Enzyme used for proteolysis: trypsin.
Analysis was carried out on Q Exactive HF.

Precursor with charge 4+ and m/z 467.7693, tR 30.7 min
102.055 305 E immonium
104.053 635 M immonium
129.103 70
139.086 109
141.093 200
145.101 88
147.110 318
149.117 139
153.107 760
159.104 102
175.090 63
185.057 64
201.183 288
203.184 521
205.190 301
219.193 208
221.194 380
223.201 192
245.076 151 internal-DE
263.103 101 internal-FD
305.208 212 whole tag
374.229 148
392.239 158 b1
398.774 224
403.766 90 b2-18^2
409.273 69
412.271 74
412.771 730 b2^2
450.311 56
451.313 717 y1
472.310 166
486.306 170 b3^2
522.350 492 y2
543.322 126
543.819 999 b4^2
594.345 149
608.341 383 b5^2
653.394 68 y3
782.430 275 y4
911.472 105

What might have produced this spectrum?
{"(itraq8)-SK(itraq8)FDEMAK(itraq8)": 0.95}

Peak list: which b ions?
b1, b2, b3, b4 and b5.

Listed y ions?
y1, y2, y3 and y4.

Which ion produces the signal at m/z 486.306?
The ion observed at m/z 486.306 is b3^2. It represents the first 3 residues (SKF), charge 2+.

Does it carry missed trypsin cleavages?
Number missed: 1, directly after K2.